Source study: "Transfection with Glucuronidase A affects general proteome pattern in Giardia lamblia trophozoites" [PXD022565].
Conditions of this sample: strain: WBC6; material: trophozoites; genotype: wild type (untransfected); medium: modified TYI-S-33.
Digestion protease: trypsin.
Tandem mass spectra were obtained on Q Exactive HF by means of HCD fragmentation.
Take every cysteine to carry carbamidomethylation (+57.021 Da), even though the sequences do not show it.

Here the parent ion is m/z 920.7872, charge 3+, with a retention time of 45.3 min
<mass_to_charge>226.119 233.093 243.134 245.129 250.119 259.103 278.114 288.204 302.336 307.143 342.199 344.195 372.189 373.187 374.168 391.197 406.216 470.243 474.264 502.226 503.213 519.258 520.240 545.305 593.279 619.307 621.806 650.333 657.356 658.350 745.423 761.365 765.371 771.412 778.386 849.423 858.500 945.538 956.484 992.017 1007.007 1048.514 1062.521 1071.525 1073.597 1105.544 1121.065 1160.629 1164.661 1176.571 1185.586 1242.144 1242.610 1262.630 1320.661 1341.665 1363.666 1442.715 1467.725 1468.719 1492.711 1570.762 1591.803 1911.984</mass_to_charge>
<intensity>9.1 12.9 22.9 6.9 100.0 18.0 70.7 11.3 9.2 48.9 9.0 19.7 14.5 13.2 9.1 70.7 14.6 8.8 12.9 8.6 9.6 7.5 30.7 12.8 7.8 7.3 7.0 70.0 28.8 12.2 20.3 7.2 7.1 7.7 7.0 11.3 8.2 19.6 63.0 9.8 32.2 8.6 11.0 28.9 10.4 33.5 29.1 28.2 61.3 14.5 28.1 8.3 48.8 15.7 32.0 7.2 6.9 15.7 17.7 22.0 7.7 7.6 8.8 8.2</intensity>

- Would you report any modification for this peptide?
  No modification to report.

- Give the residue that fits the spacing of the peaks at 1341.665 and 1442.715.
  The step is 101.050; threonine (T) has residue mass 101.048 and matches it.

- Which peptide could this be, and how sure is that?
  NYLEVETPMLQTVHGGAAAQPFVCK - 0.99

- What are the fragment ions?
  - QP internal, 226.119
- LE internal, 243.134
- PF internal, 245.129
- a2, 250.119
- b2, 278.114
- y2, 307.143
- PFV internal, 344.195
- b3-H2O, 373.187
- b3-NH3, 374.168
- b3, 391.197
- y3, 406.216
- PMLQ internal, 470.243
- b4-H2O, 502.226
- b4-NH3, 503.213
- b4, 520.240
- b5, 619.307
- y12^2+, 621.806
- y5, 650.333
- y6-NH3, 761.365
- y6, 778.386
- y7, 849.423
- b18^2+, 956.484
- y19^2+, 1007.007
- y10, 1048.514
- y20-H2O^2+, 1062.521
- y20^2+, 1071.525
- y11, 1105.544
- y21^2+, 1121.065
- y22-H2O^2+, 1176.571
- y22^2+, 1185.586
- y23^2+, 1242.144
- y12, 1242.610
- y13, 1341.665
- y14, 1442.715
- y15, 1570.762
- y18, 1911.984

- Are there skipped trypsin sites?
  Count: 0.

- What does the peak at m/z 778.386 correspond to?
  m/z 778.386 represents y6, namely the last 6 residues (QPFVCK), charge 1+.

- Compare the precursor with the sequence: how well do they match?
  The error is -0.5 ppm relative to the theoretical m/z of 920.7876.

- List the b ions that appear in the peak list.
  b2, b3, b4, b5 and b18.